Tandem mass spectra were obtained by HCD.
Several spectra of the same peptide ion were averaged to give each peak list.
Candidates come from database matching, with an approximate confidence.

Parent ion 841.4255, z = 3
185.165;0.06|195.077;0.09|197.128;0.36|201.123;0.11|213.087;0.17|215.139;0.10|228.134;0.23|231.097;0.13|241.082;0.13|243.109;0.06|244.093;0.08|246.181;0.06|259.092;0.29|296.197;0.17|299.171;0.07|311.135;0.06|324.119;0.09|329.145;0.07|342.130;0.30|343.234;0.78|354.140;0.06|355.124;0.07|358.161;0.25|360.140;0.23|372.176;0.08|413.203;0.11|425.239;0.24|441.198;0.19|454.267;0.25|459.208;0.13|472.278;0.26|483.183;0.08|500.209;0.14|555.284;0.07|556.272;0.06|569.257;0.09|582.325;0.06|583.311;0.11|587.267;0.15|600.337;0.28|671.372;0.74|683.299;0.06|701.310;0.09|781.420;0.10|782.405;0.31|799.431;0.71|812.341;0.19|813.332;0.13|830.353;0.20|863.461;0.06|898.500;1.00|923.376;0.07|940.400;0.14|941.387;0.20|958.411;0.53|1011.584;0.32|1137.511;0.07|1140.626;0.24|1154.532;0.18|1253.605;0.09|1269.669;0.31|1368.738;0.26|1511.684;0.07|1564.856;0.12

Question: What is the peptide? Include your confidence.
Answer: ETEVQNEQPVVEEIVQAQEPVK (confident, 99%)

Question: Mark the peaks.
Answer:
mz,ion
246.181,y2
343.234,y3
472.278,y4
600.337,y5
671.372,y6
799.431,y7
898.500,y8
1011.584,y9
1140.626,y10
1269.669,y11
1368.738,y12
1564.856,y14
231.097,b2
360.140,b3
459.208,b4
587.267,b5
701.310,b6
830.353,b7
958.411,b8
1154.532,b10
1253.605,b11
1511.684,b13
454.267,y4-H2O
582.325,y5-H2O
583.311,y5-NH3
781.420,y7-H2O
782.405,y7-NH3
213.087,b2-H2O
342.130,b3-H2O
441.198,b4-H2O
569.257,b5-H2O
683.299,b6-H2O
812.341,b7-H2O
813.332,b7-NH3
940.400,b8-H2O
941.387,b8-NH3
1137.511,b10-NH3
197.128,int. PV
228.134,int. VQ
241.082,int. EE-H2O
243.109,int. QN
244.093,int. NE
259.092,int. EE
296.197,int. PVV
299.171,int. VQA
311.135,int. AQE-H2O
329.145,int. AQE
358.161,int. VEE
372.176,int. EEI
425.239,int. PVVE
500.209,int. QNEQ

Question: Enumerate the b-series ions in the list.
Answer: b2, b3, b4, b5, b6, b7, b8, b10, b11 and b13.

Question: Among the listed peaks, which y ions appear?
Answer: y2, y3, y4, y5, y6, y7, y8, y9, y10, y11, y12 and y14.

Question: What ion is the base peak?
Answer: m/z 898.500 = y8; the last 8 residues (VQAQEPVK), charge 1+.

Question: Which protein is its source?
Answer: Signal recognition particle receptor FtsY (ftsY, P10121), residues 25 to 46.